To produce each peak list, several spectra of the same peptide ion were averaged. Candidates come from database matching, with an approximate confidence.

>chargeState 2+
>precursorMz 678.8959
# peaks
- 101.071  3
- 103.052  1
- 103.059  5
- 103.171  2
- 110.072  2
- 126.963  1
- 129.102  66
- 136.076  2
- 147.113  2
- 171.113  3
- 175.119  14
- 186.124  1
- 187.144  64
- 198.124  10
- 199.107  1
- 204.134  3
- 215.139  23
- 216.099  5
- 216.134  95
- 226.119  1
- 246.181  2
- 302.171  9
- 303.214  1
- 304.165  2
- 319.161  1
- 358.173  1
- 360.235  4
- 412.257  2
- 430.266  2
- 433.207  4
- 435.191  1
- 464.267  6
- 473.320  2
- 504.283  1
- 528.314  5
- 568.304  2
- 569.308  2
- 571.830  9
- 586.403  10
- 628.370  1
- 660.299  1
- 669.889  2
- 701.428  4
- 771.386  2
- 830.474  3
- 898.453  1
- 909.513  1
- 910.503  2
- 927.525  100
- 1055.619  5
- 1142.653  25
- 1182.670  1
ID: TISKPEDLIGKR 99%
Chemical formula: C59H105N17O19
Cleavages seen: 11 of 11
Protein: Taurine-binding periplasmic protein (tauA, Q47537)
Order not shown by the fragments: none
Annotation: y1 = 175.119, y2 = 303.214, y3 = 360.235, y4 = 473.320, y5 = 586.403, y6 = 701.428, y7 = 830.474, y8 = 927.525, y8^2+ = 464.267, y9 = 1055.619, y9^2+ = 528.314, y10 = 1142.653, y10^2+ = 571.830, y11^2+ = 628.370, b2 = 215.139, b3 = 302.171, b4 = 430.266, b7 = 771.386, b11 = 1182.670, y8-H2O = 909.513, y8-NH3 = 910.503, b4-H2O = 412.257, a2 = 187.144, prec-H2O^2+ = 669.889, int(IG) = 171.113, int(GK) = 186.124, int(SK-H2O) = 198.124, int(SK) = 216.134, int(PEDLI) = 568.304

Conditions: Sample: Escherichia coli. Frag. method: HCD.